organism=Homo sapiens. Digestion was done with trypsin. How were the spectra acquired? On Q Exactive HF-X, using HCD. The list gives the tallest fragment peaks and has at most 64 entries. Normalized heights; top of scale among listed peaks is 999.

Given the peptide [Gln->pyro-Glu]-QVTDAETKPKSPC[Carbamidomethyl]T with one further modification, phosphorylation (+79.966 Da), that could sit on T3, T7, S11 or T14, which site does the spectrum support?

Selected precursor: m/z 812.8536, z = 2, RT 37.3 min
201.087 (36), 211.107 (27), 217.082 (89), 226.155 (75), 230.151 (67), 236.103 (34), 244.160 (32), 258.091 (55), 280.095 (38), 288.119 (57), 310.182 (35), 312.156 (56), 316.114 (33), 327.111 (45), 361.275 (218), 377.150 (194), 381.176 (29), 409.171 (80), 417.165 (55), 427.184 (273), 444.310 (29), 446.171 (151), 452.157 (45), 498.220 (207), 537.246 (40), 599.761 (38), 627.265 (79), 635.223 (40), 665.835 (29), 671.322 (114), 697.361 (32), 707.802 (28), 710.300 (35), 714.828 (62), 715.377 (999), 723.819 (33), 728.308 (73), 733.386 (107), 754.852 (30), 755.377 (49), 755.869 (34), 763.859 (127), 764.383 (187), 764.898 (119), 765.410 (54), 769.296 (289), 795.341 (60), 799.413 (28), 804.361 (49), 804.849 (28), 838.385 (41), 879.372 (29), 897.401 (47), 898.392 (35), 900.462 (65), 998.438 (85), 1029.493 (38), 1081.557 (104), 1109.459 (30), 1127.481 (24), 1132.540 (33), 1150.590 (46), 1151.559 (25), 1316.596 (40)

With the modification at S11, the peptide reads [Gln->pyro-Glu]-QVTDAETKPKS[Phospho]PC[Carbamidomethyl]T. Fits S11, not T14: y2 at 280.095 and y3 at 377.150. Looking at b7 at 728.308, y6 at 769.296 and b10 at 1081.557, the match is with S11, not with T7. It is S11, and not T3, that fits b4 at 427.184, b5 at 498.220 and y6 at 769.296.

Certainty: 0.99
Peak identities:
m/z 769.30: y6
m/z 427.18: b4
m/z 498.22: b5
m/z 377.15: y3
m/z 446.17: y4-H3PO4
m/z 763.86: prec-H3PO4++
m/z 671.32: y6-H3PO4
m/z 1081.56: b10
m/z 217.08: internal TD
m/z 998.44: y8
m/z 409.17: b4-H2O
m/z 627.27: b6
m/z 226.16: internal KP
m/z 728.31: b7
m/z 230.15: internal TK
m/z 900.46: y8-H3PO4
m/z 288.12: internal TDA
m/z 312.16: b3
m/z 417.17: internal TDAE
m/z 258.09: internal PC[Carbamidomethyl]
m/z 897.40: y7
m/z 1150.59: b11-H3PO4
m/z 838.39: b8-H2O
m/z 280.10: y2
m/z 1029.49: y9-H3PO4
m/z 599.76: y10++
m/z 201.09: internal AE
m/z 710.30: b7-H2O
m/z 316.11: internal DAE
m/z 1109.46: y9-H2O
m/z 879.37: y7-H2O
m/z 707.80: y12++
m/z 799.41: y7-H3PO4
m/z 211.11: b2
m/z 1127.48: y9